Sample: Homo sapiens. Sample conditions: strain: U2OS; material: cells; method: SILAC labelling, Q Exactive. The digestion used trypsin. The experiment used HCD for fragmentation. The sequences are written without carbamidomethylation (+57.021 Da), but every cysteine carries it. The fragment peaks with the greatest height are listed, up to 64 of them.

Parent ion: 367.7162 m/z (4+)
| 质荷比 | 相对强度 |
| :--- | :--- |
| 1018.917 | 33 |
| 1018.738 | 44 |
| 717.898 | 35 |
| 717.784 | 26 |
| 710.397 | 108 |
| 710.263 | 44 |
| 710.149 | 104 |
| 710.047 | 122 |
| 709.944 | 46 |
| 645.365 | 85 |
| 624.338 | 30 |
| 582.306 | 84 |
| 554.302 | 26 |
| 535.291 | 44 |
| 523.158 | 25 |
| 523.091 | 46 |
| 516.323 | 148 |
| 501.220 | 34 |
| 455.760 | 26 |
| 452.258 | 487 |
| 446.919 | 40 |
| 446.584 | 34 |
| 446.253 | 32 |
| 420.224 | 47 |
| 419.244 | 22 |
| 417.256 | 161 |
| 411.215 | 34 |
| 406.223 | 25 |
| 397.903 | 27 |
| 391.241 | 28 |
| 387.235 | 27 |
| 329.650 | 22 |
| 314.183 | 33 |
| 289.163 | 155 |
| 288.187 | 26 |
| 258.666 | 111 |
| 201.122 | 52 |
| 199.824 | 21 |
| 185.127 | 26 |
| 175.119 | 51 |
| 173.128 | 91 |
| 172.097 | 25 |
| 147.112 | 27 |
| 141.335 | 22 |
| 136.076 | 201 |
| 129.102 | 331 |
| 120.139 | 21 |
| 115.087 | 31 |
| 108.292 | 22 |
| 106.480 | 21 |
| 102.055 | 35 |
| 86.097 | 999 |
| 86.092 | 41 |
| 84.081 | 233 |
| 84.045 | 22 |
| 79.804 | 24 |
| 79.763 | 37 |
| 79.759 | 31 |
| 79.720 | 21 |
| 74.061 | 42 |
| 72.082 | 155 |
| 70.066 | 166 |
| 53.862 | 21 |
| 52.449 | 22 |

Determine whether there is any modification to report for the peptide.
None to report.

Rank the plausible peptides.
LYRVYKEVKNR
How sure: high, 99%

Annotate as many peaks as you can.
y1 at 175.119, y2 at 289.163, y3 at 417.256, y4 at 516.323, y4++ at 258.666, y5 at 645.365, y6++ at 387.235, y9+++ at 397.903, y10+++ at 452.258, y5-H2O++ at 314.183, internal-YRVY at 582.306, immonium V at 72.082, immonium E-H2O at 84.045, immonium K-NH3 at 84.081, immonium L/I at 86.097, immonium E at 102.055, immonium Y at 136.076

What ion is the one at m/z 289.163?
The ion observed at m/z 289.163 is y2. It represents the last 2 residues (NR), charge 1+.

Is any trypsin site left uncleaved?
3, located after R3, K6 and K9.